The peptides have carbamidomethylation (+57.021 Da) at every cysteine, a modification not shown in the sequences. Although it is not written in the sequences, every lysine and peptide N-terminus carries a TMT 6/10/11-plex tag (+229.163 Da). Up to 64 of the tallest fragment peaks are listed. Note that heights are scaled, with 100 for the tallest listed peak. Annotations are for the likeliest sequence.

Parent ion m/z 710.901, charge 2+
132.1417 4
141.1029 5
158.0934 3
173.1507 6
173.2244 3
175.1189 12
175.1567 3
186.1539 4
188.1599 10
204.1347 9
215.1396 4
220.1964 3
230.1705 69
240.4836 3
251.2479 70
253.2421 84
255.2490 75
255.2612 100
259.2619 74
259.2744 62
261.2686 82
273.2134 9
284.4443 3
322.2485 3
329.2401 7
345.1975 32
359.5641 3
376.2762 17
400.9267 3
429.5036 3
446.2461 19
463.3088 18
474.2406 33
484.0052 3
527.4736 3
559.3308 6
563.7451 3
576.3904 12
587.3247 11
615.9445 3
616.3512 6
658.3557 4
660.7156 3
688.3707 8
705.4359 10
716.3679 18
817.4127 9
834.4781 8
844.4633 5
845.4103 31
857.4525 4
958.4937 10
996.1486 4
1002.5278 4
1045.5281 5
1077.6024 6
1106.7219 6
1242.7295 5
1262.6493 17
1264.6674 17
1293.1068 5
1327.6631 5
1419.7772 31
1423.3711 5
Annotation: 376.2762 y1 +K; 463.3088 y2 +S; 576.3904 y3 +L; 705.4359 y4 +E; 834.4781 y5 +E; 345.1975 b1 +D; 474.2406 b2 +E; 587.3247 b3 +L; 716.3679 b4 +E; 845.4103 b5 +E; 958.4937 b6 +L; 1045.5281 b7 +S; 446.2461 a2; 559.3308 a3; 688.3707 a4; 817.4127 a5; 230.1705 whole tag
Suggested sequence: DELEELSK, 0.99
Formula: C56[13C]8H107N11[15N]2O22
Theoretical neutral mass: 1419.7863 Da
Share of listed intensity explained: 28%
Backbone bonds with an ion: 7 of 7
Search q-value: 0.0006
From protein: Hypoxia up-regulated protein 1 (MGAL_10B092176A, A0A8B6D4X4)
Protein positions: 337-344
Neutral mass: 1419.787 Da

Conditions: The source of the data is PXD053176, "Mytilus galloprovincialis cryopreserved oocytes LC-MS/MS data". The analysed material came from Mytilus galloprovincialis. Experimental condition: material: oocytes; multiplexed conditions: seawater control, DMSO 1.5 M, ethylene glycol 1.5 M, each cryoprotectant with flash freezing or monitored slow freezing; fraction: 2. For digestion, trypsin was used. Spectrometer: LTQ Orbitrap Elite.